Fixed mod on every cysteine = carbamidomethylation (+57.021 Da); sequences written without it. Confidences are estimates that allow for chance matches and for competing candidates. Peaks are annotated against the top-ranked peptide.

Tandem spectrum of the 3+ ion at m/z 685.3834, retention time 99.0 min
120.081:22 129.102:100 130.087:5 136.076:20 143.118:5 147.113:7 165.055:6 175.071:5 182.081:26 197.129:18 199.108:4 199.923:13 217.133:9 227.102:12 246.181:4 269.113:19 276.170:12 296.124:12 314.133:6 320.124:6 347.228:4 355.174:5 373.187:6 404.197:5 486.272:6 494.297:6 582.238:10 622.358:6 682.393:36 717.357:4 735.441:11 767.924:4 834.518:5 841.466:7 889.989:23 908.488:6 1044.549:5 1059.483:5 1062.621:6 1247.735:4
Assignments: 147.11 y1 +K | 246.18 y2 +V | 347.23 y3 +T | 494.30 y4 +F | 622.36 y5 +Q | 735.44 y6 +I | 834.52 y7 +V | 1062.62 y9 +DL | 1247.74 y11 +GK | 767.92 y14^2 +GTE | 841.47 y15^2 +F | 889.99 y16^2 +P | 276.17 b2 +FK | 129.10 y1-H2O | 130.09 y1-NH3 | 120.08 imm. F
Sequences that fit:
- FKPFGTEGKDLVIQFTVK | 99%
Mods: none | Molecular formula: C98H152N22O26 | Theoretical neutral mass: 2053.1248 Da | Precursor error: +1.7 ppm | Share of listed intensity explained: 48% | Backbone bonds with an ion: 12 of 17 | From protein: Vesicle-fusing ATPase (GEV33_010984, A0A8J6HBT9) | Residues: 81-98 | Neutral mass: 2053.128 Da | Order not shown by the fragments: F1-K2, G5-E7, G8-K9, D10-L11

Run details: The sample was sourced from Tenebrio molitor. Sample conditions: material: ovary; time: 1 days post-eclosion. The protease here was trypsin. Acquired on Q Exactive HF with HCD.